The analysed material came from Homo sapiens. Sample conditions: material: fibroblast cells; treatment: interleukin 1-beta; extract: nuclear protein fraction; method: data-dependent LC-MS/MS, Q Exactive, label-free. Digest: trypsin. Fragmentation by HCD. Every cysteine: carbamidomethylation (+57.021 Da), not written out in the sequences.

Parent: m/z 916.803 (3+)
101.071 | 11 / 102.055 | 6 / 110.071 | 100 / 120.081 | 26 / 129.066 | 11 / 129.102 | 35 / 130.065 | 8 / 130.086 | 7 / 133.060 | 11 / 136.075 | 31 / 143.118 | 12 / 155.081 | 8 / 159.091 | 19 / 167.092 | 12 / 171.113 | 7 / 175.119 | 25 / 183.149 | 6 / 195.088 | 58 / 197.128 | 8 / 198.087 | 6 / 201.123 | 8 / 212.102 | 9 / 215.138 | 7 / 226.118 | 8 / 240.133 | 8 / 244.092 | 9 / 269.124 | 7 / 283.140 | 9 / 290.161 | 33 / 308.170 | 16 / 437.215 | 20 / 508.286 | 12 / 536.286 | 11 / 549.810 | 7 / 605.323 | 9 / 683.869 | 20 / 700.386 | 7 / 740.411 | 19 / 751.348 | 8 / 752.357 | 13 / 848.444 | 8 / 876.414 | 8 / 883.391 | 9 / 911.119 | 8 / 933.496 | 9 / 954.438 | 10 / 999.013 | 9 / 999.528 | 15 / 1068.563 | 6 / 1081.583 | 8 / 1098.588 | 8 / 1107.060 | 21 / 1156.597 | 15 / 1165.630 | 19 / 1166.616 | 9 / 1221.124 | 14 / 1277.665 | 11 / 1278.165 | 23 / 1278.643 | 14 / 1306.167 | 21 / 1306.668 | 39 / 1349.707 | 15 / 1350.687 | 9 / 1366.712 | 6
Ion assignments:
m/z 175.119: y1
m/z 549.810: y9²⁺
m/z 1366.712: y12
m/z 683.869: y12²⁺
m/z 740.411: y13²⁺
m/z 848.444: y15²⁺
m/z 933.496: y17²⁺
m/z 999.013: y18²⁺
m/z 1107.060: y20²⁺
m/z 1156.597: y21²⁺
m/z 1221.124: y22²⁺
m/z 1277.665: y23²⁺
m/z 1306.167: y24²⁺
m/z 195.088: b2
m/z 308.170: b3
m/z 437.215: b4
m/z 536.286: b5
m/z 752.357: b7
m/z 883.391: b8
m/z 954.438: b9
m/z 700.386: y5-NH3
m/z 1081.583: y9-NH3
m/z 1349.707: y12-NH3
m/z 290.161: b3-H2O
m/z 1278.643: b24-H2O²⁺
m/z 167.092: a2
m/z 508.286: a5
m/z 911.119: p-NH3³⁺
m/z 143.118: int GL-CO
m/z 155.081: int PG
m/z 171.113: int GL
m/z 201.123: int TV
m/z 212.102: int NP
m/z 269.124: int PGN
m/z 283.140: int PNA
m/z 102.055: imm(E)
m/z 110.071: imm(H)
m/z 159.091: imm(W)
m/z 1278.165: y23²⁺ isotope
m/z 1306.668: y24²⁺ isotope
Peptide matches:
#1 HGLEVSEMAVSELPGNPNAVWTVRR (99%)
Modifications: none
Calculated mass: 2747.3813 Da
Explained intensity: 71%
Source protein: Splicing factor 3B subunit 3 (SF3B3, Q15393)
Observed mass: 2747.387 Da
Residues whose order the peaks leave open: S6-E7, S11-E12, P14-N16, P17-R24